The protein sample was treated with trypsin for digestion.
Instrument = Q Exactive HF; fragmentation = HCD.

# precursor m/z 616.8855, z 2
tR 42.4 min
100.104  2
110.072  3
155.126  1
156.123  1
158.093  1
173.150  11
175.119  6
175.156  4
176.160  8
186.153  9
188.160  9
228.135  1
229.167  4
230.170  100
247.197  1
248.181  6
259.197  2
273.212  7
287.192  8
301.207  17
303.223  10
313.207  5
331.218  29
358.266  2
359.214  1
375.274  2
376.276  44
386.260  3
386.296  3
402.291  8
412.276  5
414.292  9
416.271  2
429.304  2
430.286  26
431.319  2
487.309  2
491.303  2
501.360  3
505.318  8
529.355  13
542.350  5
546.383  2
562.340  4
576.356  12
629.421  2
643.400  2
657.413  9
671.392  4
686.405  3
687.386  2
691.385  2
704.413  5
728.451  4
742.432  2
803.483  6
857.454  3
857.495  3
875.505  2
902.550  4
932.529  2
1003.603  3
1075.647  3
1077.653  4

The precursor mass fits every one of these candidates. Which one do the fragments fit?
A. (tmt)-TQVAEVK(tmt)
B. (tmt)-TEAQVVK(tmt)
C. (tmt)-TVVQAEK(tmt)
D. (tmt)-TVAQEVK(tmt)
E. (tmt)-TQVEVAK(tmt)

Choose C, (tmt)-TVVQAEK(tmt). The b and y ions that match come to 4 for A, 4 for B, 12 for C, 6 for D and 6 for E.

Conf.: 99%
Ion assignments: 376.276 y1 | 505.318 y2 | 576.356 y3 | 704.413 y4 | 803.483 y5 | 902.550 y6 | 331.218 b1 | 430.286 b2 | 529.355 b3 | 657.413 b4 | 728.451 b5 | 857.495 b6 | 358.266 y1-H2O | 487.309 y2-H2O | 686.405 y4-H2O | 687.386 y4-NH3 | 412.276 b2-H2O | 303.223 a1 | 402.291 a2 | 501.360 a3 | 629.421 a4 | 228.135 VQ internal | 230.170 cleaved tag